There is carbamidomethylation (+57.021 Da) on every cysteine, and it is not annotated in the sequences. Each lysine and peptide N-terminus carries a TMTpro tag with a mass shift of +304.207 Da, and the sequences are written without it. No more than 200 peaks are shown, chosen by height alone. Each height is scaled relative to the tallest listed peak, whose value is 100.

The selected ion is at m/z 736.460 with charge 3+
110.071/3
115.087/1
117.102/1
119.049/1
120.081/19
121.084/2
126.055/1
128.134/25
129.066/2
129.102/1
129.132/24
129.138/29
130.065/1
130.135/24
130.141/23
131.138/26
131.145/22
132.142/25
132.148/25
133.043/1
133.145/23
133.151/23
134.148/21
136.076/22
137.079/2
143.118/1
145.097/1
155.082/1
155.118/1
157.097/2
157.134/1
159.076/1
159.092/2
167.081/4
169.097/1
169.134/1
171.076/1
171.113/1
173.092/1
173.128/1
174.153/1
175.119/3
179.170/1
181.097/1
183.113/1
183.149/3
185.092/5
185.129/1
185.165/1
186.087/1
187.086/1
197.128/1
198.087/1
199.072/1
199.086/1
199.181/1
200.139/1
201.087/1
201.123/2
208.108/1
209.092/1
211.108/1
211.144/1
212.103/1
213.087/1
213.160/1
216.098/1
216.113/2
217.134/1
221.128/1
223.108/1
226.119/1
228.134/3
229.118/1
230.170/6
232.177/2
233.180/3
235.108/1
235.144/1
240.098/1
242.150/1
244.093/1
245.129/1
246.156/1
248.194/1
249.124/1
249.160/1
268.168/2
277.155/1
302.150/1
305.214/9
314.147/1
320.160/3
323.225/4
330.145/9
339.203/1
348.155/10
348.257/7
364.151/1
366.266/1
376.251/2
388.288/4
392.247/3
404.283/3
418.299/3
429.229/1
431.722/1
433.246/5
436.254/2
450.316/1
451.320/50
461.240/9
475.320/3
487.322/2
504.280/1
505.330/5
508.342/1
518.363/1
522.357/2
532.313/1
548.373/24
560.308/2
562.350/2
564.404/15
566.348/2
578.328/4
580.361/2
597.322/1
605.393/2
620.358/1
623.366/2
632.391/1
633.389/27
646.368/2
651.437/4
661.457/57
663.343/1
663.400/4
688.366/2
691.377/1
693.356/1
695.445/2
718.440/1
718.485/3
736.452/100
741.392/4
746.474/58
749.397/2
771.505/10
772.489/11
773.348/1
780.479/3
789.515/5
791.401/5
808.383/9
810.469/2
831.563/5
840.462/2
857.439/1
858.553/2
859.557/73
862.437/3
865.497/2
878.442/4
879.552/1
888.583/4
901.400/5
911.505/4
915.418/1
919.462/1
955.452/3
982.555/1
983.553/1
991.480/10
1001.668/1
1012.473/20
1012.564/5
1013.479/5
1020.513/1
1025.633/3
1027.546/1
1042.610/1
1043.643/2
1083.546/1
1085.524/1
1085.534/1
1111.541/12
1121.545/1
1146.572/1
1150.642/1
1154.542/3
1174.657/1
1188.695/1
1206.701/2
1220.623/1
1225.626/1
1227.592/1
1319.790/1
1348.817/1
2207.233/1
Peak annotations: 451.320 is y1; 564.404 is y2; 661.457 is y3; 789.515 is y4; 888.583 is y5; 1001.668 is y6; 1348.817 is y9; 392.247 is b1; 505.330 is b2; 633.389 is b3; 746.474 is b4; 859.557 is b5; 1043.643 is b7; 1206.701 is b8; 1319.790 is b9; 771.505 is y4-H2O; 772.489 is y4-NH3; 487.322 is b2-H2O; 1025.633 is b7-H2O; 1188.695 is b8-H2O; 605.393 is a3; 831.563 is a5; 157.097 is PS-CO internal; 167.081 is PS-H2O internal; 183.149 is IP-CO internal; 185.092 is PS internal; 185.165 is LV-CO internal; 200.139 is VQ-CO internal; 211.144 is IP internal; 213.160 is LV internal; 226.119 is QP internal; 228.134 is VQ internal; 242.150 is LQ internal; 249.160 is YL-CO internal; 277.155 is YL internal; 330.145 is PSY-H2O internal; 339.203 is QPL internal; 348.155 is PSY internal; 461.240 is IPSY internal; 504.280 is YLVQ internal; 560.308 is PSYLV internal; 688.366 is PSYLVQ internal; 136.076 is Y immonium; 305.214 is tag ion; 128.134 is tag reporter; 129.132 is tag reporter; 129.138 is tag reporter; 130.135 is tag reporter; 130.141 is tag reporter; 131.138 is tag reporter; 131.145 is tag reporter; 132.142 is tag reporter; 132.148 is tag reporter; 133.145 is tag reporter; 133.151 is tag reporter; 134.148 is tag reporter; 137.079 is Y immonium isotope
Proposed peptide: SLQLIPSYLVQPLK
Certainty: near certain
Mods: only the fixed ones
Chemical formula: C92[13C]14H177N19[15N]4O26
Explained intensity: 63%
Backbone bonds with an ion: 12 of 13
Stretches of unproven order: P6-S7

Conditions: The analysed material came from Rattus norvegicus. Protein digestion was performed with trypsin. The instrument was Q Exactive HF.